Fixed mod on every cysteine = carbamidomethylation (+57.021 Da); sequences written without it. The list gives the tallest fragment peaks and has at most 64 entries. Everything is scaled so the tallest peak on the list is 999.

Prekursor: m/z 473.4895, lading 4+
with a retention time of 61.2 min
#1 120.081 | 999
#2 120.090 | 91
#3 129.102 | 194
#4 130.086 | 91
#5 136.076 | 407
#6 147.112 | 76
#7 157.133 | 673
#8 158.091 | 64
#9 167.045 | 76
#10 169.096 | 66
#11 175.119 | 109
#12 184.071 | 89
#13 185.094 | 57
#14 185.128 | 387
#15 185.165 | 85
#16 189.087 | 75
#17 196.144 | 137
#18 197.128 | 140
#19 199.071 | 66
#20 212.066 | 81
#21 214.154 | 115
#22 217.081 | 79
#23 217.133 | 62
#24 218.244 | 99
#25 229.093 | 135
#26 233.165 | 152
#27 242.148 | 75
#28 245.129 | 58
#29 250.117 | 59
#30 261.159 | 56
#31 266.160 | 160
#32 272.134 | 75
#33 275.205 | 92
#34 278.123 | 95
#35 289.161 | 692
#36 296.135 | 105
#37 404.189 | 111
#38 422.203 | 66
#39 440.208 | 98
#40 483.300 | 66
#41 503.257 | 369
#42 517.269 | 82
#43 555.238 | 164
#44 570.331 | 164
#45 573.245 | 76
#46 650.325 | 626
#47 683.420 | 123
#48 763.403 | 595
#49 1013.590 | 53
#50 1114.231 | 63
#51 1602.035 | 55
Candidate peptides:
* QLSEDPFNNYLSAHKK (probable, 90%)
Modified residues: none; Molecular formula: C84H127N23O27; Backbone bonds with an ion: 7 of 15; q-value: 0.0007
What each peak is: 120.081: imm(F) | 129.102: y1-H2O | 130.086: y1-NH3 | 136.076: imm(Y) | 147.112: y1 | 214.154: a2 | 242.148: b2 | 275.205: y2 | 278.123: int. SAH-H2O | 296.135: int. SAH | 440.208: b4-H2O | 483.300: y4 | 555.238: b5-H2O | 570.331: y5 | 573.245: b5 | 683.420: y6
Further peaks fit a co-eluting peptide: AILFVDNR [z=2] - 175.119: y1 | 185.128: b2 | 289.161: y2 | 404.189: y3 | 503.257: y4 | 650.325: y5 | 763.403: y6

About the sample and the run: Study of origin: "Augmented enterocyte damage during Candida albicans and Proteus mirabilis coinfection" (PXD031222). Species listed for the study: Candida albicans and Proteus mirabilis HI4320. Sample details: strain: HI4320; medium: KBM cell culture medium; treatment: none (unconditioned medium); time: 5 h. The proteins underwent trypsin digestion. Measurements were performed with Q Exactive HF as the instrument.